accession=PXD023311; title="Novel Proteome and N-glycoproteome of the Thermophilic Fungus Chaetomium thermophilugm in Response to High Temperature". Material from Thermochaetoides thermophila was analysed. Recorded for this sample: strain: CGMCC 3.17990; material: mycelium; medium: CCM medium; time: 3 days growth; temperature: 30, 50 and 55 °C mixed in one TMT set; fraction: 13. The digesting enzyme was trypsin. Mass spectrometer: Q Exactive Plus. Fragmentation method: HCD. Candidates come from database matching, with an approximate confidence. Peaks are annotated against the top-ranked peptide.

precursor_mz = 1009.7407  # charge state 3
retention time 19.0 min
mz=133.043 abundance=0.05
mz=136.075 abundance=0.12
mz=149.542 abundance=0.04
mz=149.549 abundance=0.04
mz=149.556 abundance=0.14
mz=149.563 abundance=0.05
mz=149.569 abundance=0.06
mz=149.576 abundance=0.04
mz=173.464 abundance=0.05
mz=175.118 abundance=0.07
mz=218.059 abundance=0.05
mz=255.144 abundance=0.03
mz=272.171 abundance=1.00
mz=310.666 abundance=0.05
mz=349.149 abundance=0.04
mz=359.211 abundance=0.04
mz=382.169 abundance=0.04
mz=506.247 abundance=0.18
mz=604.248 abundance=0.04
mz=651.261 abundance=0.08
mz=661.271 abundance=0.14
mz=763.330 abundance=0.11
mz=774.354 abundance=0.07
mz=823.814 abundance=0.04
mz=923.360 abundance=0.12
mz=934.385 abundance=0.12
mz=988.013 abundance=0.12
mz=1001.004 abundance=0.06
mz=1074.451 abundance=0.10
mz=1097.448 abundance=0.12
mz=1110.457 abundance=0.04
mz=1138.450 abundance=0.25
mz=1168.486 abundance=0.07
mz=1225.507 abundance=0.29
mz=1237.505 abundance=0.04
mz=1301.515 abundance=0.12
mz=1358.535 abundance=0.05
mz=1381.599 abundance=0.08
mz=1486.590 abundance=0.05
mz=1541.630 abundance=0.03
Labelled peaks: 175.118 is y1+ | 272.171 is y2+ | 604.248 is y5+ | 661.271 is y6+ | 774.354 is y7+ | 934.385 is y8+ | 1097.448 is y9+ | 1168.486 is y10+ | 1225.507 is y11+ | 1381.599 is y13+ | 1541.630 is y14+ | 359.211 is b1+ | 506.247 is b2+ | 763.330 is b4+ | 923.360 is b5+ | 1138.450 is b7+ | 1301.515 is b8+ | 1358.535 is b9+ | 1486.590 is b10+ | 255.144 is y2-NH3+ | 1074.451 is b7-CH4SO+ | 1110.457 is a7+ | 218.059 is int(C[Carbamidomethyl]G) | 349.149 is int(QYG) | 133.043 is imm. C(cam) | 136.075 is imm. Y
Possible sequences: {"[TMT6plex]-EM[Oxidation]PC[Carbamidomethyl]C[Carbamidomethyl]SQYGQC[Carbamidomethyl]GVGAYC[Carbamidomethyl]LGGC[Carbamidomethyl]DPR": "99%"}
Elemental formula: C118[13C]4H188N35[15N]O42S6 | Calculated monoisotopic mass: 3026.2111 Da | Intensity explained: 80% | Bond coverage: 18 of 23 | Protein: Putative cell wall protein (CTHT_0072510, G0SFX7) | Position in protein: 34-57 | Organism: Chaetomium thermophilum | Neutral mass: 3026.200 Da